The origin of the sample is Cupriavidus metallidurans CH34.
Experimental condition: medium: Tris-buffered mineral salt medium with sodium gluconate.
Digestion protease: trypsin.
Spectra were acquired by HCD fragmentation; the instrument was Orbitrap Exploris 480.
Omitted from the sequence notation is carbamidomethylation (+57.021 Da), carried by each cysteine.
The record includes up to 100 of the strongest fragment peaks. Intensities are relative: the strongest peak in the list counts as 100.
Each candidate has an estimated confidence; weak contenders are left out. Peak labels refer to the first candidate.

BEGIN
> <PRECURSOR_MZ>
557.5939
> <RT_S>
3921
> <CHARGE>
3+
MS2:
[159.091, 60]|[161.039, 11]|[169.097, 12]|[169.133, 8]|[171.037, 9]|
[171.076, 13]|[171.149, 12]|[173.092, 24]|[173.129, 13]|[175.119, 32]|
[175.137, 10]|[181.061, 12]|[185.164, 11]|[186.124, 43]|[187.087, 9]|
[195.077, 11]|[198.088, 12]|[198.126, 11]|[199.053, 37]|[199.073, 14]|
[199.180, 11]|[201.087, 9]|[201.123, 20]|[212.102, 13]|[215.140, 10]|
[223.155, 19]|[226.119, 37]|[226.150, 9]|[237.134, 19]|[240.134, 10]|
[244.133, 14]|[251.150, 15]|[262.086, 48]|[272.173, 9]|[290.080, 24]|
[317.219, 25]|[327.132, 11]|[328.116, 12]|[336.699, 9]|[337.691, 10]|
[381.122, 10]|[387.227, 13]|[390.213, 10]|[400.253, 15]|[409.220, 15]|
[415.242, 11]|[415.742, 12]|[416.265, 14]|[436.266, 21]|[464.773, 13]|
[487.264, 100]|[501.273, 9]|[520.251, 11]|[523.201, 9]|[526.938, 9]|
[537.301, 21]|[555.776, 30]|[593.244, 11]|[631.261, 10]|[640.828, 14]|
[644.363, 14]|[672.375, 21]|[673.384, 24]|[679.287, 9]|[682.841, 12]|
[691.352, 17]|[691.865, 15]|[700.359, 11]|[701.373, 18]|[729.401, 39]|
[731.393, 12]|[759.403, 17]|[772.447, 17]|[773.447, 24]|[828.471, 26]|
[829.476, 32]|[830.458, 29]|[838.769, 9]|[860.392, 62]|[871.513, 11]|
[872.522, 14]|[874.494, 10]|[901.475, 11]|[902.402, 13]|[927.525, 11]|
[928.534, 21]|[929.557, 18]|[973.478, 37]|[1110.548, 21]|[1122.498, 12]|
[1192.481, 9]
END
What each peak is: 317.219 -> y3 +GIK | 537.301 -> y5 +GY | 700.359 -> y6 +Y | 860.392 -> y7 +C | 973.478 -> y8 +I | 1110.548 -> y9 +H | 555.776 -> y9++ | 640.828 -> y11++ +AV | 691.352 -> y12++ +T | 290.080 -> b2 +CE | 682.841 -> y12-NH3++ | 262.086 -> a2
ID: CETAVHICYGYGIK - 0.99
PTMs: only the fixed ones
Theoretical neutral mass: 1669.7592 Da
Precursor error: +0.4 ppm
Share of listed intensity explained: 20%
Cleavages seen: 8 of 13
Protein: 5-methyltetrahydropteroyltriglutamate-homocysteine methyltransferase (metE, Q1LD42)
Protein's organism: Cupriavidus metallidurans
Order not shown by the fragments: C1-E2, A4-V5, G10-Y11, G12-K14